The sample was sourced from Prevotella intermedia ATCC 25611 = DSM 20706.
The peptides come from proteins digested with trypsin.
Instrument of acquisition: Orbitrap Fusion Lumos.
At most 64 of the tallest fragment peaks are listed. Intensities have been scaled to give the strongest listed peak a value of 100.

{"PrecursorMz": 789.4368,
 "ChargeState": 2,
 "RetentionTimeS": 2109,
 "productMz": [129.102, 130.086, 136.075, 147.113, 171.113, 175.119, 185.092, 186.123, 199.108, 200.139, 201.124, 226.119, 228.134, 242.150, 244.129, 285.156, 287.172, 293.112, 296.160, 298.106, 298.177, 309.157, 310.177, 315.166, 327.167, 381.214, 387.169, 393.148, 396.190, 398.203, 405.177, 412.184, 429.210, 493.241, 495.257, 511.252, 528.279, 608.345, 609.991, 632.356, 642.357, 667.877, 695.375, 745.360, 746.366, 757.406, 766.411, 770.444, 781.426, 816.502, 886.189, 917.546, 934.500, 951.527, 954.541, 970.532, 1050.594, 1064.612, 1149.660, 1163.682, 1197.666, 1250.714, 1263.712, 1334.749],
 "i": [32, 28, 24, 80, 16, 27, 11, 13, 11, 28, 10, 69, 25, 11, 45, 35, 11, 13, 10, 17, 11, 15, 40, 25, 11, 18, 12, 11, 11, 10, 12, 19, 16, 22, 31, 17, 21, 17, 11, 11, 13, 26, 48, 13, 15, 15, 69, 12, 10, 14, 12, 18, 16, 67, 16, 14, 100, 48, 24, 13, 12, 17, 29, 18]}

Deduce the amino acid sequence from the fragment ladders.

Since the precursor at m/z 789.4368 has charge 2+, its neutral mass is 1576.859 Da.

From the C-terminus, the y series, with water plus one proton (19.018) as its origin:
y1 147.113: +128.095 = K
y2 310.177: +163.064 = Y
y3 381.214: +71.037 = A
y4 495.257: +114.043 = N
y5 608.345: +113.088 = L/I
y6 695.375: +87.030 = S
y7 766.411: +71.036 = A
y8 951.527: +185.116 = K(+57.02)
y9 1050.594: +99.067 = V
y10 1149.660: +99.066 = V
y11 1263.712: +114.052 = N
y12 1334.749: +71.037 = A
From the last y ion up to MH+: 243.12 = a gap that could be D + K, or G + W, or R + S

Reading the b ions from the N-terminus, with a proton (1.007) as the start:
b? 244.129: +243.122 = a gap that could be D + K, or R + S
b? 315.166: +71.037 = A
b? 429.210: +114.044 = N
b? 528.279: +99.069 = V
b? 970.532: +442.253 = a gap that this step does not resolve
b? 1197.666: +227.134 = a gap that could be A + R, or L/I + N, or Q + V
Whole peptide (MH+, less water) minus the last b ion: 362.19 = a gap that this step does not resolve

Sequence with mass gaps: <gap 243.122>ANVVK[Carbamidomethyl]ASLNAYK. Mass does not tell L from I, so L stands for either.

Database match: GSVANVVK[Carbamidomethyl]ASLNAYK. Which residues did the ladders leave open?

- GSV: calculated 243.122, observed 243.122
Its calculated mass is 1576.857 Da, and the precursor gives 1576.859.

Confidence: probable
Annotated peaks: 1050.594 y9+, 147.113 y1+, 226.119 b3-H2O+, 766.411 y7+, 951.527 y8+, 695.375 y6+, 244.129 b3+, 310.177 y2+, 285.156 internal VAN, 129.102 y1-H2O+, 495.257 y4+, 1263.712 y11+, 130.086 y1-NH3+, 200.139 internal LN-CO, 667.877 y12++, 228.134 internal LN, 315.166 b4+, 136.075 imm(Y), 1149.660 y10+, 528.279 b6+, 412.184 b5-NH3+, 381.214 y3+, 1334.749 y12+, 608.345 y5+, 511.252 b6-NH3+, 171.113 internal VA, 934.500 y8-NH3+, 429.210 b5+, 970.532 b10+, 1197.666 b12+, 632.356 y11++, 287.172 a4+, 201.124 internal SL